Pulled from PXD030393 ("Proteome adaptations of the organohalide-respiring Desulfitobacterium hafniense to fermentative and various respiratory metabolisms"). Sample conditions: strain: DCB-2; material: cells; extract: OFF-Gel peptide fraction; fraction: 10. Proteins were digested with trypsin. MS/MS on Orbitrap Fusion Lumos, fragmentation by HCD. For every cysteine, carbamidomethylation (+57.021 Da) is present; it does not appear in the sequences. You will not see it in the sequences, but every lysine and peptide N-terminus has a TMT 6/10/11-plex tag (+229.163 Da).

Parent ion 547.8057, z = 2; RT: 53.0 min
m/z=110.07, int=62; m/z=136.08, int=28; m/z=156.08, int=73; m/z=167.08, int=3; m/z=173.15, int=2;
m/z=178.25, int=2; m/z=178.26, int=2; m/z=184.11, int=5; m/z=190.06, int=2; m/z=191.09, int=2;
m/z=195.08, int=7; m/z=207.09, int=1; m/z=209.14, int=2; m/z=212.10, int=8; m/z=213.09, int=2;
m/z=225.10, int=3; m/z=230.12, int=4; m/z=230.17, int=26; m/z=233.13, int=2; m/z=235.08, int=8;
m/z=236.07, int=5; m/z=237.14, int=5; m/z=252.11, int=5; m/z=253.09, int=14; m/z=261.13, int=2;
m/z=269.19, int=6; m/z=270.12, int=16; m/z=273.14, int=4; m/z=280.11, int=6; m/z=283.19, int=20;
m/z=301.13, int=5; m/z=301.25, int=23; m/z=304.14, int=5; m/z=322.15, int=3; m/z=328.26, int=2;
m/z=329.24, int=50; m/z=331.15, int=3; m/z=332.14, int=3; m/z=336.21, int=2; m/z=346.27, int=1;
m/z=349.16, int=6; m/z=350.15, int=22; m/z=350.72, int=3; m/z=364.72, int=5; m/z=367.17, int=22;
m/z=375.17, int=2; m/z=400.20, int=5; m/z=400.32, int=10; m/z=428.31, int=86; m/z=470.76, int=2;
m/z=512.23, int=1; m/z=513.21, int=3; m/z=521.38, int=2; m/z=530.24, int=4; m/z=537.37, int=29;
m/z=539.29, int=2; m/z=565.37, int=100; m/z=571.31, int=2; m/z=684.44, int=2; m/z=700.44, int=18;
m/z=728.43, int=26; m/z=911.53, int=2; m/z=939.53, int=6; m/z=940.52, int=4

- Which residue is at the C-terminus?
  Histidine, symbol H.

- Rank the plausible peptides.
  VVHYPNH [firm]

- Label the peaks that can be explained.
  110.07 → immonium H
136.08 → immonium Y
156.08 → y1
184.11 → int PN-28
209.14 → int VH-28
212.10 → int PN
230.17 → cleaved tag
233.13 → int YP-28
237.14 → int VH
252.11 → y2-18
253.09 → y2-17
261.13 → int YP
270.12 → y2
273.14 → int HY-28
301.13 → int HY
301.25 → a1
329.24 → b1
349.16 → y3-18
350.15 → y3-17
364.72 → b4^2
367.17 → y3
375.17 → int YPN
400.20 → int VHY
400.32 → a2
428.31 → b2
512.23 → y4-18
513.21 → y4-17
530.24 → y4
537.37 → a3
539.29 → p-17^2
565.37 → b3
700.44 → a4
728.43 → b4
911.53 → a6
939.53 → b6

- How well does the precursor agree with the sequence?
  m/z calculated: 547.8009. Resulting error: +8.8 ppm.

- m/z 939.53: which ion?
  The annotation at m/z 939.53 is b6, which stands for the first 6 residues (VVHYPN), charge 1+.